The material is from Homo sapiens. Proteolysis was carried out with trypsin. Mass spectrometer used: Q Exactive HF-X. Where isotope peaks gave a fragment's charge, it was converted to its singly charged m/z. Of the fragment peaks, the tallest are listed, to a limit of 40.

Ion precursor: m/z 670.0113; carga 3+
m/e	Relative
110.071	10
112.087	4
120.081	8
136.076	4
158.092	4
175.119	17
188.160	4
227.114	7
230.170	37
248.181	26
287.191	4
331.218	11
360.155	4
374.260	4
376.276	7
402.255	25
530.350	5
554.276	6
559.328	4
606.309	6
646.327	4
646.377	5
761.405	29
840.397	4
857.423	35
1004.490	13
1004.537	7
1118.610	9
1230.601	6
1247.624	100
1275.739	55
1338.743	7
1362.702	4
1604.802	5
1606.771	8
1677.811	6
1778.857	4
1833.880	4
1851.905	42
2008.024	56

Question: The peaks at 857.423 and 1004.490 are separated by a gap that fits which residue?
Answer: That is a gap of 147.067, so it matches phenylalanine (F) (residue mass 147.068).

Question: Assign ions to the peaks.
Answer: y1 175.119, y5 646.327, y7 857.423, y8 1004.490, y10 1247.624, y13 1606.771, y14 1677.811, b1 331.218, b2 402.255, b4 646.377, b5 761.405, b7 1004.537, b10 1362.702, b12 1604.802, y1-NH3 158.092, y7-NH3 840.397, y10-NH3 1230.601, a2 374.260, precursor 2008.024, int. PFD 360.155, imm(R-NH3) 112.087, imm(F) 120.081, tag ion 230.170

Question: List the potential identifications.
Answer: {"[TMT6plex]-TAPFDSRFPNQNQTR": 0.99}

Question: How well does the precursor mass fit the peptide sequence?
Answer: The computed m/z is 670.0115; the error is therefore -0.2 ppm.

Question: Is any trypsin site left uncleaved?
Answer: 1 skipped, after R7.